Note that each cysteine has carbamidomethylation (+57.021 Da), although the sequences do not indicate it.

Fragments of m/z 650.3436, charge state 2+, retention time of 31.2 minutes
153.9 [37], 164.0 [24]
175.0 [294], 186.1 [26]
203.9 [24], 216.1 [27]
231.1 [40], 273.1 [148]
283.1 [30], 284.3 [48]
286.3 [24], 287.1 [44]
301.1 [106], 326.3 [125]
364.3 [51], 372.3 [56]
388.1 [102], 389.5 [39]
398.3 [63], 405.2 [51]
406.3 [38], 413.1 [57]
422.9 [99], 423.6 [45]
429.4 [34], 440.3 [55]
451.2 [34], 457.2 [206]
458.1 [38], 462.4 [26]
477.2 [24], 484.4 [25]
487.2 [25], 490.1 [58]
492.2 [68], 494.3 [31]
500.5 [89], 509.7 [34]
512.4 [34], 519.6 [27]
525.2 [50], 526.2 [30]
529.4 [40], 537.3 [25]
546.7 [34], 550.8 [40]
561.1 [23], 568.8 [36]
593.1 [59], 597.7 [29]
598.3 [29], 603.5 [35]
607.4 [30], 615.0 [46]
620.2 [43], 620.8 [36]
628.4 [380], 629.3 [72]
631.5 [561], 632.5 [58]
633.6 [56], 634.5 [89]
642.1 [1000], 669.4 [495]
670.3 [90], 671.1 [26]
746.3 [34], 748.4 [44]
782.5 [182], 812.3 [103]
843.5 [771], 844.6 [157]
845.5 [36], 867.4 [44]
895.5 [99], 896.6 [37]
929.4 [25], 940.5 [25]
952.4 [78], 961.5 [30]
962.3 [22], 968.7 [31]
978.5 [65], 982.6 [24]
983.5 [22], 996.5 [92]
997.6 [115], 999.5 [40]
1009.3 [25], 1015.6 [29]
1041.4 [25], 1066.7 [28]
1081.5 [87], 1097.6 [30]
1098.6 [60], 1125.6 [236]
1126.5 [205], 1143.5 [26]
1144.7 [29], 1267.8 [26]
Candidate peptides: {"NWRPDLITER": "very strong"}
Elemental formula: C57H90N18O17; Calculated monoisotopic mass: 1298.6731 Da; Share of listed intensity explained: 49%; Observed mass: 1298.673 Da; Residues the ladder does not order: N1-W2, P4-D5
Peaks accounted for:
y1 +R: 175.0
y3 +TE: 405.2
y5 +LI: 631.5
y7 +PD: 843.5
y8++ +R: 500.5
b2 +NW: 301.1
b3 +R: 457.2
b5 +PD: 669.4
b6 +L: 782.5
b7 +I: 895.5
b8 +T: 996.5
b9 +E: 1125.6
y3-NH3: 388.1
y8-NH3: 982.6
b2-H2O: 283.1
b3-NH3: 440.3
b4-NH3: 537.3
b8-H2O: 978.5
a2: 273.1
a3: 429.4
a9: 1097.6
b3 isotope: 458.1
y5 isotope: 632.5
b5 isotope: 670.3
y7 isotope: 844.6
b7 isotope: 896.6
b9 isotope: 1126.5

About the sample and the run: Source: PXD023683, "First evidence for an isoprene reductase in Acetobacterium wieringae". Conditions of this sample: organism: enrichment culture (Acetobacterium wieringae and Comamonas sp.); material: cells; medium: H2/bicarbonate minimal medium; treatment: isoprene; time: 10 days. Cleavage enzyme: trypsin. Instrument: Orbitrap Fusion Lumos; fragmentation: HCD. The fragment scans are low resolution (about ±0.5 m/z).